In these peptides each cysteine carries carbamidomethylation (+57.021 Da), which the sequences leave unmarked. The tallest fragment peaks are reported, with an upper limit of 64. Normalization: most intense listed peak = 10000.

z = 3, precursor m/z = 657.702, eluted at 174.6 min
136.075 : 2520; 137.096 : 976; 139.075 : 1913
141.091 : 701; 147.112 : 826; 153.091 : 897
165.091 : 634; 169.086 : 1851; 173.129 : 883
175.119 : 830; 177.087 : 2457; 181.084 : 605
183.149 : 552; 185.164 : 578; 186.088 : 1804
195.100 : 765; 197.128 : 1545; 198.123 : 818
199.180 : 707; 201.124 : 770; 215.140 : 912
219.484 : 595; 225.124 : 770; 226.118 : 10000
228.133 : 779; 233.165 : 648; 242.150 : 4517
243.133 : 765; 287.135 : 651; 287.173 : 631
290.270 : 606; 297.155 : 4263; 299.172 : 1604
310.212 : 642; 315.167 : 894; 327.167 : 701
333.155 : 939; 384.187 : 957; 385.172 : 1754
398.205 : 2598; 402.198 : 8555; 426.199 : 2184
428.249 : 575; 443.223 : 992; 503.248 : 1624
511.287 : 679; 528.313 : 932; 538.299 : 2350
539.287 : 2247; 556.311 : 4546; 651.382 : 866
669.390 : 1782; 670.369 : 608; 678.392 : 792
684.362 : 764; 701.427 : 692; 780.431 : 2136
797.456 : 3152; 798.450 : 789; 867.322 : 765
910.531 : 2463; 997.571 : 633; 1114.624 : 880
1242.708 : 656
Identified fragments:
- internal PQ, 226.118
- y(4), 402.198
- b(6), 556.311
- b(2), 242.150
- internal PQA, 297.155
- b(8), 797.456
- internal TPQA, 398.205
- b(9), 910.531
- y(2), 177.087
- b(6)-H2O, 538.299
- b(6)-NH3, 539.287
- b(5)-NH3, 426.199
- b(8)-NH3, 780.431
- internal QG, 186.088
- b(7), 669.390
- y(4)-NH3, 385.172
- y(5), 503.248
- b(3), 299.172
- internal LT-H2O, 197.128
- b(5), 443.223
- y(4)-H2O, 384.187
- internal FAN, 333.155
- a(6), 528.313
- internal LT, 215.140
- internal GSGI, 315.167
- b(7)-H2O, 651.382
- internal PQ-CO, 198.123
- internal NL, 228.133
- b(2)-NH3, 225.124
- internal TPQ, 327.167
- b(12), 1242.708
- y(3)-H2O, 287.135
Potential peptides:
#1 IQGSGILQLFANLLTPQAS (99%)
Theoretical neutral mass: 1970.0837 Da | Intensity explained: 73% | Bond coverage: 11 of 18 | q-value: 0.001 | Peptide ends: one end was not made by the enzyme | Order not shown by the fragments: I1-Q2, S4-G5, F10-N12, P16-Q17, A18-S19

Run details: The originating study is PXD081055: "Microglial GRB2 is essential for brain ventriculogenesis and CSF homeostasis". The sample analysed here came from Mus musculus. Experimental condition: material: whole brain; genotype: microglia-specific Grb2 knockout (Cx3cr1-Cre Grb2 fl/fl); health: hydrocephalus. The digest was prepared with trypsin. Precursors were fragmented using HCD; instrument: Q Exactive Plus.